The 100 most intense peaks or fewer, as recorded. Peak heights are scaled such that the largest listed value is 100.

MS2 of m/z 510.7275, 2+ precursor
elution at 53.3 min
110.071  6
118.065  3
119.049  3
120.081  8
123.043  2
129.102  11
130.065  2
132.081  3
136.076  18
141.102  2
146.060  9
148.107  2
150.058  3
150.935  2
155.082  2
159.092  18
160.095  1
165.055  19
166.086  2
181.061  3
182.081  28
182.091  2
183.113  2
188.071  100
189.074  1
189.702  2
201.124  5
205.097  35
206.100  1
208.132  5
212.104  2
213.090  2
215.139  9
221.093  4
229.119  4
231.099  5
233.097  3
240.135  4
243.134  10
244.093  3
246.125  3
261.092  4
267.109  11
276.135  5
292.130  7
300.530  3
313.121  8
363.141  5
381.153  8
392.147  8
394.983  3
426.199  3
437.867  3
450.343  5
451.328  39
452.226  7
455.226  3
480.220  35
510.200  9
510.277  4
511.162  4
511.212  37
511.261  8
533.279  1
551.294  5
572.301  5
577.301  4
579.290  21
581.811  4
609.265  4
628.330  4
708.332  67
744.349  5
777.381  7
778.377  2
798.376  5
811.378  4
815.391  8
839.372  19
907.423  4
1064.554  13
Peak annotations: 182.081: y(1) +Y, 313.121: y(2) +M, 267.109: b(2) +HE, 381.153: b(3) +N, 480.220: b(4) +V, 579.290: b(5) +V, 708.332: b(6) +E, 839.372: b(7) +M, 363.141: b(3)-H2O, 452.226: a(4), 551.294: a(5), 811.378: a(7), 110.071: H immonium, 136.076: Y immonium
Putative peptide: HENVVEMY (confidence 99%)
Chemical formula: C44H65N11O15S; Calculated mass: 1019.4382 Da; Share of listed intensity explained: 32%; Cleavages seen: 6 of 7; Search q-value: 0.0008; Protein match: Serine/threonine-protein kinase PAK 4 (PAK4, O96013); Position in protein: 375-382; Species: Homo sapiens; Neutral mass: 1019.440 Da

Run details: The biological source of the sample is Homo sapiens. Recorded for this sample: material: primary tumor tissue (large intestine); clinical group: colorectal adenocarcinoma; extract: HLA class I peptides (W6/32 immunoprecipitation). The peptides went into the measurement without being digested by a protease. Measurements were performed with Orbitrap Ascend as the instrument.